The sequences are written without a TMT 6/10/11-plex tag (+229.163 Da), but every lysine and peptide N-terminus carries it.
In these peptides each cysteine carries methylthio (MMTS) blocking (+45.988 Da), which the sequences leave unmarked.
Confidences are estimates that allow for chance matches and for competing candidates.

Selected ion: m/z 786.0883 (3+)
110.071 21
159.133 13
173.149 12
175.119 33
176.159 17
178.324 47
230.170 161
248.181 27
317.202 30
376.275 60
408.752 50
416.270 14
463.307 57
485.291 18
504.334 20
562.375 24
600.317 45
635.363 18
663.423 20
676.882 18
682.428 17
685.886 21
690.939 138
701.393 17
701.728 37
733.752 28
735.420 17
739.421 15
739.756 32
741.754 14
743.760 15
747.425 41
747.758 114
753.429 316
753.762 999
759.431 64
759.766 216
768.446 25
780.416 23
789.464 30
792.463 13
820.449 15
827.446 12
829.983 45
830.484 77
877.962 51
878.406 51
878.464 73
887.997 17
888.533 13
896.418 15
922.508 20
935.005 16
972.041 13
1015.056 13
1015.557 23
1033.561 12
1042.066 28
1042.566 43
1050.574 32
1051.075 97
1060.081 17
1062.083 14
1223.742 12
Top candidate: SVS(ph)DYDGKLSSFKR (confidence 90%)
Modified residues: phosphorylation on S3
Elemental formula: C93[13C]12H170N22[15N]3O33P
Monoisotopic mass: 2355.2444 Da
Intensity explained: 27%
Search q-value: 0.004
Protein match: Protein disulfide-isomerase (P4hb, P09103)
Protein positions: 266-279
Taxon: Mus musculus
Order taken from the database: S3-D4, Y5-D6, G7-K13
What each peak is: [(175.119, "y1"), (230.170, "intact tag"), (317.202, "b1"), (416.270, "b2"), (485.291, "b3-H3PO4"), (600.317, "b4-H3PO4"), (682.428, "y8-NH3++"), (690.939, "y8++"), (753.429, "precursor-H3PO4+++"), (780.416, "precursor-NH3+++"), (829.983, "y10++"), (830.484, "y10++ iso1"), (878.406, "b6-H3PO4")]

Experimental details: Sampled organism(s): Mus musculus. The sample: strain: C57BL/6J; material: quadriceps muscle; extract: TiO2 phosphopeptide enrichment (acetyl-lysine flow-through); sex: female; mixed groups: young, aged, aged + Corylin, pooled reference. The proteins had been digested by trypsin. The mass spectrometer used for acquisition was Orbitrap Fusion Lumos.